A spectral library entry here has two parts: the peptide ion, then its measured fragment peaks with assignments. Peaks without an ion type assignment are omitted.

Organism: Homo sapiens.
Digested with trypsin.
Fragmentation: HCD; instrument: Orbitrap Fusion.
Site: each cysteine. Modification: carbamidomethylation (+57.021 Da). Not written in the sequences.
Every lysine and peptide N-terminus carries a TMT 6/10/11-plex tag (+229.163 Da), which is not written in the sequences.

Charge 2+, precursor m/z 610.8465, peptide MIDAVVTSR
1) mz[158.092]=19 <y1-NH3>
2) mz[175.118]=57 <y1>
3) mz[189.086]=6 <internal-TS>
4) mz[230.170]=100 <whole tag>
5) mz[245.125]=16 <y2-NH3>
6) mz[262.149]=10 <y2>
7) mz[300.153]=8 <internal-IDA>
8) mz[333.215]=20 <a1>
9) mz[345.193]=11 <y3-H2O>
10) mz[346.171]=12 <y3-NH3>
11) mz[361.210]=38 <b1>
12) mz[363.196]=7 <y3>
13) mz[462.267]=6 <y4>
14) mz[474.291]=10 <b2>
15) mz[561.331]=6 <y5>
16) mz[589.319]=59 <b3>
17) mz[601.844]=16 <p-H2O++>
18) mz[632.369]=75 <y6>
19) mz[660.355]=63 <b4>
20) mz[747.401]=16 <y7>
21) mz[759.426]=68 <b5>
22) mz[858.486]=22 <b6>
23) mz[860.487]=21 <y8>
24) mz[959.531]=7 <b7>
How sure: confident, 99%